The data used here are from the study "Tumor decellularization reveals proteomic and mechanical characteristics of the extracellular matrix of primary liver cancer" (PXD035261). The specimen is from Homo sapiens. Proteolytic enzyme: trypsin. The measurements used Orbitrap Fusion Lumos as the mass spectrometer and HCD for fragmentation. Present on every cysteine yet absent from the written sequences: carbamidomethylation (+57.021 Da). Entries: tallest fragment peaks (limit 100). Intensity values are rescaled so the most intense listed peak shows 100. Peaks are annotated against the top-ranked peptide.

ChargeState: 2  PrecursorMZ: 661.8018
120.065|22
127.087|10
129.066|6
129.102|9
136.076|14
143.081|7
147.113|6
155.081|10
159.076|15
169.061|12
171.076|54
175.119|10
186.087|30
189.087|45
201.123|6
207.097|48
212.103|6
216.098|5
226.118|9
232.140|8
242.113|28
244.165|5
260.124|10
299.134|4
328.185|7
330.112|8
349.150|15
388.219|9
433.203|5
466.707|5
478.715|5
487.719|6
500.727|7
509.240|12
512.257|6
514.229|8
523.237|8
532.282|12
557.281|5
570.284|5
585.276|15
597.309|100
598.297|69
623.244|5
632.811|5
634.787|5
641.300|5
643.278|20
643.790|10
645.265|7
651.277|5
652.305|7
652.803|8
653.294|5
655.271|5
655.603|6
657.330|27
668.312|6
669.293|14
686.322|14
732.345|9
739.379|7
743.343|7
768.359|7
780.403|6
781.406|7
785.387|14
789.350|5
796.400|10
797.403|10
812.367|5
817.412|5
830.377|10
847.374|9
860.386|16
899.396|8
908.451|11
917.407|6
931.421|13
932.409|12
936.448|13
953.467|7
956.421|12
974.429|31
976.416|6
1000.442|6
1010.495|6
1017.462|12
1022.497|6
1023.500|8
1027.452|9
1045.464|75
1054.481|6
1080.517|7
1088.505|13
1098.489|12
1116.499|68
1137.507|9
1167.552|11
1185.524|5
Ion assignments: {"b11": 1045.464, "b12": 1116.499, "y2": 207.097, "y2-H2O": 189.087, "b10": 974.429, "b2": 186.087, "y1": 120.065, "b5": 585.276, "b3": 349.150, "internal-TG": 159.076, "b6": 686.322, "b6-NH3": 669.293, "immonium Y": 136.076, "a12": 1088.505, "b12-H2O": 1098.489, "b10-H2O": 956.421, "b2-NH3": 169.061, "b8": 830.377, "y3-H2O": 260.124, "y12": 1137.507, "b11-H2O": 1027.452, "b11++": 523.237, "b11-H2O++": 514.229, "parent-H2O++": 652.803, "b9-H2O": 899.396, "b7": 743.343, "internal-AA": 143.081, "b9": 917.407, "internal-GA": 129.066, "b6-H2O": 668.312, "b10++": 487.719, "a5": 557.281, "b13-H2O": 1185.524, "b8-H2O": 812.367, "b10-H2O++": 478.715, "internal-SGA": 216.098, "parent-NH3++": 653.294}
First choice: GQYVHTGSSGAAST (prob. 99%)
Mods: none
Formula: C54H83N17O22
Explained intensity: 44%
Backbone bonds with an ion: 11 of 13
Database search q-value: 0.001
Protein match: Fructose-bisphosphate aldolase B (ALDOB, P05062)
Position in protein: 341-354
Neutral mass: 1321.589 Da